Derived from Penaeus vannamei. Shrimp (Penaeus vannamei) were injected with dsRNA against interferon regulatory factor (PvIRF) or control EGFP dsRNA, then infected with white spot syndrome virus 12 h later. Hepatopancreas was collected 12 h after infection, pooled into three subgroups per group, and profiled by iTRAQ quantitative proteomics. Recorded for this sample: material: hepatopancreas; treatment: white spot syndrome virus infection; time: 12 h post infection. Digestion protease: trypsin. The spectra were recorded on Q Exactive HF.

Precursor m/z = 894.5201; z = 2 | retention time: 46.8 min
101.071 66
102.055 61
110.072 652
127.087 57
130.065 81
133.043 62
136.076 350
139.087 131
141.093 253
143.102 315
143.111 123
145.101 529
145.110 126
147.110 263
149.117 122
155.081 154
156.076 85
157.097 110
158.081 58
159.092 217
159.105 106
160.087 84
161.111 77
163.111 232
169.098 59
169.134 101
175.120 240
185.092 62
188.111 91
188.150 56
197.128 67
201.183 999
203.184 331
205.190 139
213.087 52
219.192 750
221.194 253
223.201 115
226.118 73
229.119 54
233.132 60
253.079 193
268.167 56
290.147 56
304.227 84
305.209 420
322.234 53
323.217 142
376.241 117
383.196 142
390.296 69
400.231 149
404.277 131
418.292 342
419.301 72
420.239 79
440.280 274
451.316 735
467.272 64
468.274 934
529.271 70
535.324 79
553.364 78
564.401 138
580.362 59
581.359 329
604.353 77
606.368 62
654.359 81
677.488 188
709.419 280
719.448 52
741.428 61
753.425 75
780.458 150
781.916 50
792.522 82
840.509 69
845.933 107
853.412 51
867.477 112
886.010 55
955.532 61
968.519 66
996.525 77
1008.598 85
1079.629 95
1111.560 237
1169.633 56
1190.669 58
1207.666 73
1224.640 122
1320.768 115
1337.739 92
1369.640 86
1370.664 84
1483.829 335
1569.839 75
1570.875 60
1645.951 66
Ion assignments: 451.316 y1; 564.401 y2; 677.488 y3; 792.522 y4; 1008.598 y6; 1079.629 y7; 1207.666 y8; 604.353 y8(2+); 1320.768 y9; 468.274 b1; 581.359 b2; 709.419 b3; 780.458 b4; 867.477 b5; 996.525 b6; 1111.560 b7; 1224.640 b8; 1337.739 b9; 1190.669 y8-NH3; 440.280 a1; 553.364 a2; 886.010 parent-NH3(2+); 101.071 Imm-Q; 102.055 Imm-E; 136.076 Imm-Y
What it could be:
  (itraq8)-YIQASEDLLK(itraq8) - firm
Mods: an iTRAQ 8-plex tag on the N-terminus and an iTRAQ 8-plex tag on K10; Monoisotopic mass: 1787.0290 Da; Mass error: -1.9 ppm; Matched intensity: 30%; Cleavages seen: 9 of 9; Residues the ladder does not order: none